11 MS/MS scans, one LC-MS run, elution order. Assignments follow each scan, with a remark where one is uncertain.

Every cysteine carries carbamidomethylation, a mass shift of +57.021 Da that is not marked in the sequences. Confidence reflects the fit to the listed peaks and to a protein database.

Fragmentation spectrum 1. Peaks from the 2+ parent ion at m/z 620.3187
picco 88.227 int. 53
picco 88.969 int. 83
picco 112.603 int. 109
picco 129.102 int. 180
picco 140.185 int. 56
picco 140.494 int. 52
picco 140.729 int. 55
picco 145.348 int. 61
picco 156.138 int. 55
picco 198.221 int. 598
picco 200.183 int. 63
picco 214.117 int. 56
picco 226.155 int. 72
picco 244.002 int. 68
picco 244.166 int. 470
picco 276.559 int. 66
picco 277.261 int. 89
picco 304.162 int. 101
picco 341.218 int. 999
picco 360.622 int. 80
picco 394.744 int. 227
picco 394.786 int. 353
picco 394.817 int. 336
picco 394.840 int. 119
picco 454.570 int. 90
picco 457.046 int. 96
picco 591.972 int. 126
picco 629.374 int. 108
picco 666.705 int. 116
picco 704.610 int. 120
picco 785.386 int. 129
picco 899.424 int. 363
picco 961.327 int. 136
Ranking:
1. KDDAQQVNPPK - 0.90
Chemical formula: C52H86N16O19
Precursor error: -2.2 ppm
Matched intensity: 39%
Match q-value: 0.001
Fragment annotation: y1-18 129.102, y2-18 226.155, y2 244.166, y3 341.218, b7 785.386, b8 899.424

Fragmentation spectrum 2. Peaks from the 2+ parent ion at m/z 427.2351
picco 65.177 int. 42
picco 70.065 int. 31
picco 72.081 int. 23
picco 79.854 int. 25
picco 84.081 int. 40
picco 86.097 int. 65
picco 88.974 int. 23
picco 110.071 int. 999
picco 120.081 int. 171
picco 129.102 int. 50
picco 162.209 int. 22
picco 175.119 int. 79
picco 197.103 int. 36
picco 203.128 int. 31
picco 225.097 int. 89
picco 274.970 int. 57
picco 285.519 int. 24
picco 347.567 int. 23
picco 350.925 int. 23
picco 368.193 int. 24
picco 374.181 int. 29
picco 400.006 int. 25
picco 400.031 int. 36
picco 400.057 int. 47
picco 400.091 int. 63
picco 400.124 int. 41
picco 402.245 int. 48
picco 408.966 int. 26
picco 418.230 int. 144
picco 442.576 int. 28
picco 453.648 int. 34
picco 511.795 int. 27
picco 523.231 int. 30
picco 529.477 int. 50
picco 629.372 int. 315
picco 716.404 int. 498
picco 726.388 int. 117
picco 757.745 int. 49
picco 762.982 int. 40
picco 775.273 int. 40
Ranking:
1. HSNINIR - 0.80
Fragment annotation: L/I immonium 86.097, H immonium 110.071, y1 175.119, a2 197.103, b2 225.097, y3 402.245, precursor-18^2 418.230, y5 629.372, y6 716.404

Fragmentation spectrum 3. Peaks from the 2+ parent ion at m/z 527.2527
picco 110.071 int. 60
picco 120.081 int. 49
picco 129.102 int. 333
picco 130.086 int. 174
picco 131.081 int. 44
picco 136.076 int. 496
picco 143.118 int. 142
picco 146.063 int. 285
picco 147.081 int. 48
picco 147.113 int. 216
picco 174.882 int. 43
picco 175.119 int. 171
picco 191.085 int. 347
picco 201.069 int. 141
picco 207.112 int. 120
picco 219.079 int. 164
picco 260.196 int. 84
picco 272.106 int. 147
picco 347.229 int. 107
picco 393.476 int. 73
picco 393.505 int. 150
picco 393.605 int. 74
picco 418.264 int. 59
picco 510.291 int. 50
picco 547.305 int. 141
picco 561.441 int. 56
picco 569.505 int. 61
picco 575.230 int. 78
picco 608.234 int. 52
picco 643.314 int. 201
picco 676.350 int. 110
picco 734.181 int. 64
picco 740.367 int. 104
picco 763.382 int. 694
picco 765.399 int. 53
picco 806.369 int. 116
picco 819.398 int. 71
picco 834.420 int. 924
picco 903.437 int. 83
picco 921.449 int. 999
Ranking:
1. YAGHDYSLK - 0.95
Chemical formula: C48H68N12O15
Precursor error: -1.8 ppm
Matched intensity: 23%
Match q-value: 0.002
Fragment annotation: H immonium 110.071, y1-18 129.102, y1-17 130.086, Y immonium 136.076, y1 147.113, a2 207.112, y2 260.196, y3 347.229, y4 510.291, y7 819.398
Probably co-isolated: MSASEEASIK, charge 2, m/z 526.75; its peaks: b2 219.079, y4 418.264, y5 547.305, y6 676.350, y7 763.382, y8 834.420, y9 921.449

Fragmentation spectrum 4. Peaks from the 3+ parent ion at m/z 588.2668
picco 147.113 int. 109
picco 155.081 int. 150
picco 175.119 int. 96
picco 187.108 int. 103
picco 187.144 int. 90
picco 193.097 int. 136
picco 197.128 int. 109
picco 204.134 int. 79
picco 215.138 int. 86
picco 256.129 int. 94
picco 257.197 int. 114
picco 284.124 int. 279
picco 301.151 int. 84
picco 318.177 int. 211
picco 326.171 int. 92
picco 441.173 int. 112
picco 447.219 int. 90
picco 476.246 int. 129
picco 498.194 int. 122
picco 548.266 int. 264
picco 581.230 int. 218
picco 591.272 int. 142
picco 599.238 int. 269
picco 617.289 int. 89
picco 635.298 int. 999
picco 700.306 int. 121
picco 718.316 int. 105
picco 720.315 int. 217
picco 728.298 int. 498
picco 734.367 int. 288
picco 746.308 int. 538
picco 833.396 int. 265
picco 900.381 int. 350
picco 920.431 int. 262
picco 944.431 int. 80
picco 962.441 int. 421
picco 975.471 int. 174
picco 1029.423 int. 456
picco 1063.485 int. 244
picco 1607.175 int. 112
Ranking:
1. DSTHGTFPGEVSTENGK - 0.99
Chemical formula: C73H111N21O30
Precursor error: -1.1 ppm
Matched intensity: 68%
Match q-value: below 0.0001
Fragment annotation: y1 147.113, int(PG) 155.081, y2-17 187.108, y2 204.134, int(PGE) 284.124, y3-17 301.151, y3 318.177, b4 441.173, y4 447.219, b5 498.194, y5 548.266, b6-18 581.230, b6 599.238, y6-18 617.289, y6 635.298, a7 718.316, b7-18 728.298, y7 734.367, b7 746.308, b9 900.381, y9 920.431, b10 1029.423
Probably co-isolated: ITELEDTAER, charge 2, m/z 588.79; its peaks: y1 175.119, b2 215.138, y4 476.246, y5 591.272, y6 720.315, y7 833.396, y8 962.441, y9 1063.485

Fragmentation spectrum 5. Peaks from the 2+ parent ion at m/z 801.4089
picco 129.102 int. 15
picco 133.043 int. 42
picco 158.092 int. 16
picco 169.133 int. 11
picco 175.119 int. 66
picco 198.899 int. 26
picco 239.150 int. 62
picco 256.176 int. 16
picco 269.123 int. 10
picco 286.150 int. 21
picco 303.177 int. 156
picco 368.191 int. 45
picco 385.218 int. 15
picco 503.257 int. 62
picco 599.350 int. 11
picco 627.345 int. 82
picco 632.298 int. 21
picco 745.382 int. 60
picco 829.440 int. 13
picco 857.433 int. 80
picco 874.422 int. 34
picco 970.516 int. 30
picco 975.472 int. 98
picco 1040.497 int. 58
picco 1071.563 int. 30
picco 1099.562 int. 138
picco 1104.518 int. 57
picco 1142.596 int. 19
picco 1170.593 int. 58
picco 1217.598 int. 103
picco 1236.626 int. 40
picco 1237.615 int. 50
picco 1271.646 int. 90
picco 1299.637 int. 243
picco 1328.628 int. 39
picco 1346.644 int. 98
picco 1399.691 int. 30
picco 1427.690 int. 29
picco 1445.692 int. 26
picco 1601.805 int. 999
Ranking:
1. VRELETELEAEQR - 0.99
Chemical formula: C66H112N20O26
Precursor error: -1.5 ppm
Matched intensity: 90%
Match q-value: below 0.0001
Fragment annotation: y1-17 158.092, y1 175.119, b2-17 239.150, b2 256.176, y2-17 286.150, y2 303.177, b3-17 368.191, b3 385.218, y4 503.257, a5 599.350, b5 627.345, y5 632.298, y6 745.382, a7 829.440, b7 857.433, y7 874.422, b8 970.516, y8 975.472, a9 1071.563, b9 1099.562, y9 1104.518, a10 1142.596, b10 1170.593, y10 1217.598, a11 1271.646, b11 1299.637, y11-18 1328.628, y11 1346.644, b12 1427.690, precursor 1601.805

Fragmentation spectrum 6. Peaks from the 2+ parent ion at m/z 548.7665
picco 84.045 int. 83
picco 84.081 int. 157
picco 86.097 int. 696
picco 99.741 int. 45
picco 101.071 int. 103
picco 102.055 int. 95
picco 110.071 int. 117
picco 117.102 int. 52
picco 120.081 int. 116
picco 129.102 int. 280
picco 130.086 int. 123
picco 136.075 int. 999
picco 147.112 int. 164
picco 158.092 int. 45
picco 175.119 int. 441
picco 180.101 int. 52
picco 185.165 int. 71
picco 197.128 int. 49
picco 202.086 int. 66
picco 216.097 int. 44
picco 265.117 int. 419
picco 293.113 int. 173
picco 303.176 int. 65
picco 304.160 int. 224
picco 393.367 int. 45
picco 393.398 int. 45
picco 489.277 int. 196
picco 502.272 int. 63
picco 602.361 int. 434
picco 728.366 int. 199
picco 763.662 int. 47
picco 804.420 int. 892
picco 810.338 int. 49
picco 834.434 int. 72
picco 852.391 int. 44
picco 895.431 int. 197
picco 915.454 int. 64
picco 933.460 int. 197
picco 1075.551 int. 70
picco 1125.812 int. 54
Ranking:
1. YESDLSNLR - 0.99
Chemical formula: C46H73N13O18
Precursor error: -1.1 ppm
Matched intensity: 64%
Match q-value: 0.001
Fragment annotation: E-18 immonium 84.045, L/I immonium 86.097, E immonium 102.055, Y immonium 136.075, y1-17 158.092, y1 175.119, a2 265.117, b2 293.113, y4 489.277, y5 602.361, y7 804.420, y8-18 915.454, y8 933.460

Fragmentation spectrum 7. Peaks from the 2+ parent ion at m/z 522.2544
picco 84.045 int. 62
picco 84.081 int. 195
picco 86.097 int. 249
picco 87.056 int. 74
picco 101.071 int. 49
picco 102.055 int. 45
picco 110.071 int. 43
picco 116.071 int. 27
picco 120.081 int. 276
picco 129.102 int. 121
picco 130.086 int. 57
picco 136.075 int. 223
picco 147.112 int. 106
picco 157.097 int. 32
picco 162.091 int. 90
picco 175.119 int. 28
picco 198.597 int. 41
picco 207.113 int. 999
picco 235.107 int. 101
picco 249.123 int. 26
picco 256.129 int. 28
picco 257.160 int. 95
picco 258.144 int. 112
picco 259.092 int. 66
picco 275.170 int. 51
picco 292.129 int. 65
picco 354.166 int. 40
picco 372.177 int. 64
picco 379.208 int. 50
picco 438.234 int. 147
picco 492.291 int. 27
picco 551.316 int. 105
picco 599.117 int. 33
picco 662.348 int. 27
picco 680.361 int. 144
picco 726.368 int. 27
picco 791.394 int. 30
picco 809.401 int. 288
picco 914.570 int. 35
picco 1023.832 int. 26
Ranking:
1. SFEELYQK - 0.99
Chemical formula: C48H70N10O16
Precursor error: -2.8 ppm
Matched intensity: 86%
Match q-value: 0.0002
Source protein: Prefoldin subunit 3 (G4VDV2)
Fragment annotation: E-18 immonium 84.045, K-17 immonium 84.081, L/I immonium 86.097, Q immonium 101.071, E immonium 102.055, F immonium 120.081, y1-18 129.102, y1-17 130.086, Y immonium 136.075, y1 147.112, a2 207.113, b2 235.107, y2-18 257.160, y2-17 258.144, int(EE) 259.092, y2 275.170, int(YQ) 292.129, int(EEL-18) 354.166, int(EEL) 372.177, y3 438.234, y4 551.316, y5-18 662.348, y5 680.361, y6-18 791.394, y6 809.401

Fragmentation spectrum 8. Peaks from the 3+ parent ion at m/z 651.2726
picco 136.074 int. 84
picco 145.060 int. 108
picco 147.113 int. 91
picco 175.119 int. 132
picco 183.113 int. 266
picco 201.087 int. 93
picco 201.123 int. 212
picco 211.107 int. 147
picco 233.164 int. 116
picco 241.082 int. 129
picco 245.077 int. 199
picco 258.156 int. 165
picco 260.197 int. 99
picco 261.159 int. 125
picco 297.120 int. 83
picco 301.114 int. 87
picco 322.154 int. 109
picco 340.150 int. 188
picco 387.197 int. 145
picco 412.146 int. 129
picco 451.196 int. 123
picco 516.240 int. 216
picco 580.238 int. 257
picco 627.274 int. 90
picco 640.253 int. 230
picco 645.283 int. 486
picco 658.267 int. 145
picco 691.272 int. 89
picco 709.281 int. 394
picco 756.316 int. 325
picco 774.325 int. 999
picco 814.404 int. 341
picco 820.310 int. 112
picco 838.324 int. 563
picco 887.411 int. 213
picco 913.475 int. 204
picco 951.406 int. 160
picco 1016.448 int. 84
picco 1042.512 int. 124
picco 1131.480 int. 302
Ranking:
1. EVEANDVDEIEEEEM(+15.99)R - 0.99
Chemical formula: C77H122N20O37S
Precursor error: -2.1 ppm
Matched intensity: 72%
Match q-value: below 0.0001
Source protein: Cofilin, actophorin, putative (G4LX89)
Fragment annotation: y1 175.119, int(EA) 201.087, a2 201.123, b2-18 211.107, int(DE) 245.077, y2-64 258.156, int(AND) 301.114, y2 322.154, b3-18 340.150, y3-64 387.197, y3 451.196, y4-64 516.240, y4 580.238, b6-18 640.253, y5-64 645.283, b6 658.267, y5-18 691.272, y5 709.281, y6-64 774.325, y6-18 820.310, y6 838.324, y7-64 887.411, y7 951.406, y8-64 1016.448, y9-64 1131.480

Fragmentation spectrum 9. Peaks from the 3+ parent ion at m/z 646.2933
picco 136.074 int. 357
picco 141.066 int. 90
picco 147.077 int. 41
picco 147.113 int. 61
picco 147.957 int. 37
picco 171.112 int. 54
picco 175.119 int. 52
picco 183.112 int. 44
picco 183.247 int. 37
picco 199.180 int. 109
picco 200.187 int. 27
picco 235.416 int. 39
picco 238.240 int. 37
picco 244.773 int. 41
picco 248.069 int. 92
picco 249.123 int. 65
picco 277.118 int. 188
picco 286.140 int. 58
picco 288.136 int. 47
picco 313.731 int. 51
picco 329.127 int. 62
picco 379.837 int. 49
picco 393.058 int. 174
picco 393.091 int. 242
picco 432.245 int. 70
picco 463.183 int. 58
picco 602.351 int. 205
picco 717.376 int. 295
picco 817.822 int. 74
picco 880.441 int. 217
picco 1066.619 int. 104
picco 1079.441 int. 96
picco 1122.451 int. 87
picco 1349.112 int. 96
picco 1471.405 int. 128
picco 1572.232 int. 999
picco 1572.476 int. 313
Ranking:
1. ADFEVSCFTYDGIDAVK - 0.90
Chemical formula: C86H125N19O30S
Precursor error: +1.0 ppm
Matched intensity: 28%
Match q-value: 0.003
Source protein: Eukaryotic translation initiation factor 2 subunit 1 (Q95W35)
Fragment annotation: Y immonium 136.074, y1 147.113, int(DGI) 286.140, y4 432.245, b4 463.183, y6 602.351, y7 717.376, y8 880.441

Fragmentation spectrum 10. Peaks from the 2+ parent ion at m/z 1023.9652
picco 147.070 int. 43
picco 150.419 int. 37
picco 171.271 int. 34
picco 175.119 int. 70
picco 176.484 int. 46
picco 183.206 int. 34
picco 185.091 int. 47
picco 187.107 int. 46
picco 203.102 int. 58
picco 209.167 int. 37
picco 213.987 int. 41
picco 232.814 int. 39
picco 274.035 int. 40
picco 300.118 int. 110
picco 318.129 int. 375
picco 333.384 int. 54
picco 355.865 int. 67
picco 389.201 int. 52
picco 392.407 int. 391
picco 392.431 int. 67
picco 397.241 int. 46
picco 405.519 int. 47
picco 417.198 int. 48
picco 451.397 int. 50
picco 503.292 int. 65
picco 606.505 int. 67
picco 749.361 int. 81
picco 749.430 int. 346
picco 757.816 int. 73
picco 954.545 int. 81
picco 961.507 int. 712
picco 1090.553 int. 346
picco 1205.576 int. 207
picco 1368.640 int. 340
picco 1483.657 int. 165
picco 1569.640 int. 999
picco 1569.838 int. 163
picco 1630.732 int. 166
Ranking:
1. TTDVFDYDEPDFVNTLR - 0.99
Chemical formula: C91H131N21O33
Precursor error: -2.9 ppm
Matched intensity: 55%
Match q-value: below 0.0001
Fragment annotation: y1 175.119, b2-18 185.091, b2 203.102, b3-18 300.118, b3 318.129, a4 389.201, b4 417.198, y4 503.292, y6 749.430, y8 961.507, y9 1090.553, y10 1205.576, y11 1368.640, y12 1483.657, y13 1630.732

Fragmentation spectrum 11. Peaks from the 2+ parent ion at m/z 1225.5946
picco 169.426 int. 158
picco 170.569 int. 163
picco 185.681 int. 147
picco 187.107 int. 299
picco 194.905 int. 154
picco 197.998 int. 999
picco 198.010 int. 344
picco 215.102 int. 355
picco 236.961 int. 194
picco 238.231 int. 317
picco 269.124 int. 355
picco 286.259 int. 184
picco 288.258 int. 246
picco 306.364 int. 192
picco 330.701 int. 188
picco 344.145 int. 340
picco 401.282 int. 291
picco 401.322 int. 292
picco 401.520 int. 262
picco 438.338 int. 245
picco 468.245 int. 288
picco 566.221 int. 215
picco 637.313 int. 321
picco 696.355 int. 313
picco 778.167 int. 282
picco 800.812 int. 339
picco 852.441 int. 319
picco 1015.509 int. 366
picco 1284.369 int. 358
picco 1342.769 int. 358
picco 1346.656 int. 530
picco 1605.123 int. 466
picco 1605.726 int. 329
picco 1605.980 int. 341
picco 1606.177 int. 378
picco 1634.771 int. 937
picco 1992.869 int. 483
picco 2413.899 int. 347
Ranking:
1. TPGNLFSVGSGSPYAYGVLDTGYK - 0.90
Chemical formula: C112H164N26O36
Precursor error: -2.2 ppm
Matched intensity: 24%
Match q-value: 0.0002
Source protein: Proteasome subunit beta (A0A5K4F079)
Fragment annotation: int(PGN) 269.124, y4 468.245, y6 696.355, y8 852.441, y9 1015.509, y12 1346.656, y16 1634.771

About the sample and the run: Sampled organism(s): Schistosoma mansoni. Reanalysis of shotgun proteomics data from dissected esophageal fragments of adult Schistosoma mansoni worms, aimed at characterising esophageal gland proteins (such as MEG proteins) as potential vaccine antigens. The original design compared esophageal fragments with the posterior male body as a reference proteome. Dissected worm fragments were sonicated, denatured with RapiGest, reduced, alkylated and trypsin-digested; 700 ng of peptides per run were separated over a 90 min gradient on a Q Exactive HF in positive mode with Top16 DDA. Recorded for this sample: material: esophageal fragment of adult worm; time: adult, 45 days after mouse infection. Digestion was done with trypsin. Acquisition instrument: Q Exactive HF.